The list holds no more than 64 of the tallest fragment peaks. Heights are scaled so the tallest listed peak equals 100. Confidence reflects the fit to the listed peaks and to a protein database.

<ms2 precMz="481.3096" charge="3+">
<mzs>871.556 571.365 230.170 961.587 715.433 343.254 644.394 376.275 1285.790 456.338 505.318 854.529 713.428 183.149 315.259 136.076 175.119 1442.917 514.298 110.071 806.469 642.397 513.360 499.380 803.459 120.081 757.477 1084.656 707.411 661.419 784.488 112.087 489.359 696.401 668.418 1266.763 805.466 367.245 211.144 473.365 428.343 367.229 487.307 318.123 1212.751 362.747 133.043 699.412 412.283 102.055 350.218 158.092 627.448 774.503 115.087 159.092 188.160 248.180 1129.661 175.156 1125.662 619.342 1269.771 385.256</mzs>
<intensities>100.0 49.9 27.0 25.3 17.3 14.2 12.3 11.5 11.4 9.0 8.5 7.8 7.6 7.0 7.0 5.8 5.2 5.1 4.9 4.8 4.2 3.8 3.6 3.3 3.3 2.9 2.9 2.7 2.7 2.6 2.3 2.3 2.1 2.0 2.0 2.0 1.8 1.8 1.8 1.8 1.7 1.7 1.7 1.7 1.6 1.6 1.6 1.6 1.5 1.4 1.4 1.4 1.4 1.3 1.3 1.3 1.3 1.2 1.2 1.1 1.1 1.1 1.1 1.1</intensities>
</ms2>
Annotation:
m/z 376.28: y_1 +K[TMT6plex]
m/z 505.32: y_2 +E
m/z 661.42: y_3 +R
m/z 774.50: y_4 +I
m/z 871.56: y_5 +P
m/z 367.23: y_7(3+) +LD
m/z 343.25: b_1 +[TMT6plex]-L
m/z 456.34: b_2 +L
m/z 571.37: b_3 +D
m/z 668.42: b_4 +P
m/z 487.31: y_2-18
m/z 644.39: y_3-17
m/z 757.48: y_4-17
m/z 854.53: y_5-17
m/z 315.26: a_1
m/z 428.34: a_2
m/z 183.15: internal PI-28
m/z 211.14: internal PI
m/z 367.25: internal PIR
m/z 102.06: imm(E)
m/z 112.09: imm(R-17)
m/z 230.17: tag ion
Top candidate: [TMT6plex]-LLDPIREK[TMT6plex] [99%]
Elemental formula: C60[13C]8H118N14[15N]2O17 | Backbone bonds with an ion: 7 of 7 | Protein: Tyrosine--tRNA ligase, cytoplasmic (YARS1, P54577) | Taxon: Homo sapiens | Observed mass: 1440.907 Da | Order taken from the database: none

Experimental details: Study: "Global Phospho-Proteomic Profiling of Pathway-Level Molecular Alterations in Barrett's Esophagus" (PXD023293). The origin of the sample is Homo sapiens. Experimental condition: material: esophageal biopsy; multiplexed: Barrett's esophagus, paired adjacent normal and non-Barrett's control biopsies. The enzyme used for digestion was trypsin. Spectra from Q Exactive HF-X. Fragments with a clear isotope pattern were recalculated as singly charged ions.